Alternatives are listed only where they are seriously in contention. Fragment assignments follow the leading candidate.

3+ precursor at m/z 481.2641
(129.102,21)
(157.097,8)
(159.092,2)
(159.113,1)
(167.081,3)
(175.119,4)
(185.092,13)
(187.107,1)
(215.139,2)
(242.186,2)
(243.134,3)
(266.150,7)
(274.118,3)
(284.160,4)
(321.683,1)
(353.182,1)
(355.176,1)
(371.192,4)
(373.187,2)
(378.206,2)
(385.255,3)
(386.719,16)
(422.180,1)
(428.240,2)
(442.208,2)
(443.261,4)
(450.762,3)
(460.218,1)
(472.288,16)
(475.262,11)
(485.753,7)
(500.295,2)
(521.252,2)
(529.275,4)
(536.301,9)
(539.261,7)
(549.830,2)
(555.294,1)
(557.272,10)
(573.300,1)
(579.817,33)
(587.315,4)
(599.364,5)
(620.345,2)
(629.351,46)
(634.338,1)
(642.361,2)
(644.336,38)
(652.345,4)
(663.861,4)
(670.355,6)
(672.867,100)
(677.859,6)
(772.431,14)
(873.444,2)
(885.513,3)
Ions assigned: 175.12 = y1 +R, 385.26 = y3 +PL, 472.29 = y4 +S, 587.32 = y5 +D, 644.34 = y6 +G, 772.43 = y7 +K, 386.72 = y7^2+, 885.51 = y8 +I, 443.26 = y8^2+, 536.30 = y9^2+ +W, 579.82 = y10^2+ +S, 629.35 = y11^2+ +V, 672.87 = y12^2+ +S, 185.09 = b2 +PS, 284.16 = b3 +V, 371.19 = b4 +S, 557.27 = b5 +W, 670.36 = b6 +I, 428.24 = b8^2+ +KG, 485.75 = b9^2+ +D, 634.34 = b12^2+ +SPL, 378.21 = y7-NH3^2+, 620.35 = y11-H2O^2+, 663.86 = y12-H2O^2+, 167.08 = b2-H2O, 266.15 = b3-H2O, 353.18 = b4-H2O, 539.26 = b5-H2O, 652.35 = b6-H2O, 157.10 = a2, 529.28 = a5, 642.36 = a6, 475.26 = parent-H2O^3+, 159.11 = int(SV-CO), 187.11 = int(SV), 242.19 = int(IK), 274.12 = int(SW), 355.18 = int(VSW-H2O), 373.19 = int(VSW), 460.22 = int(SVSW), 159.09 = imm. W
Best match: PSVSWIKGDSPLR
ID confidence: 0.99
Formula: C65H104N18O19
Calculated mass: 1440.7725 Da
Matched intensity: 88%
Bond coverage: 11 of 12
Precursor neutral mass: 1440.770 Da

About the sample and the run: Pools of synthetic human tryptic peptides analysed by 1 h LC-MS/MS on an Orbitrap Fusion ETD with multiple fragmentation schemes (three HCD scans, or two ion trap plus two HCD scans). The sample: run type: standard. MS2 fragmentation method: HCD. Source: synthetic peptides.